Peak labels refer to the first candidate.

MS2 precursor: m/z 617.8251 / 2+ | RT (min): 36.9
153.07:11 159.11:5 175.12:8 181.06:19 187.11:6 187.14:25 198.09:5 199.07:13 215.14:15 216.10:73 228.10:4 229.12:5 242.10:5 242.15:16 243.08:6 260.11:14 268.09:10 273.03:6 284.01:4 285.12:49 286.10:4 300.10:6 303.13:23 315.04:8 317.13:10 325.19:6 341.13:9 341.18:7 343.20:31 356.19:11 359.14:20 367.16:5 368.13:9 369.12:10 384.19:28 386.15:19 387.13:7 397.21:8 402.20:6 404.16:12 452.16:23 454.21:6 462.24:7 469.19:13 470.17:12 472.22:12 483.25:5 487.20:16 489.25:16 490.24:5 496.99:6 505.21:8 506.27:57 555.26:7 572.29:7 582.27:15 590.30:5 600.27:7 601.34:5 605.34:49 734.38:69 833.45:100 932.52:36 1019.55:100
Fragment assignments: 159.11 [int(SV-CO)], 175.12 [y(1)+], 187.11 [int(SV)], 198.09 [b(2)-H2O+], 199.07 [b(2)-NH3+], 216.10 [b(2)+], 229.12 [int(VE)], 285.12 [b(3)-H2O+], 303.13 [b(3)+], 384.19 [b(4)-H2O+], 402.20 [b(4)+], 483.25 [b(5)-H2O+], 489.25 [y(4)-NH3+], 506.27 [y(4)+], 605.34 [y(5)+], 734.38 [y(6)+], 833.45 [y(7)+], 932.52 [y(8)+], 1019.55 [y(9)+]
Putative peptide: SQSVVEVPYAR 0.99
Chemical formula: C54H87N15O18
Bond coverage: 7 of 10
Protein: Protein canopy homolog 2 (CNPY2, Q9Y2B0)
Location: 63-73
Protein's organism: Homo sapiens
Order not shown by the fragments: S1-Q2, P8-A10

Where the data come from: Source organism: Homo sapiens. Tandem mass spectra were obtained by HCD.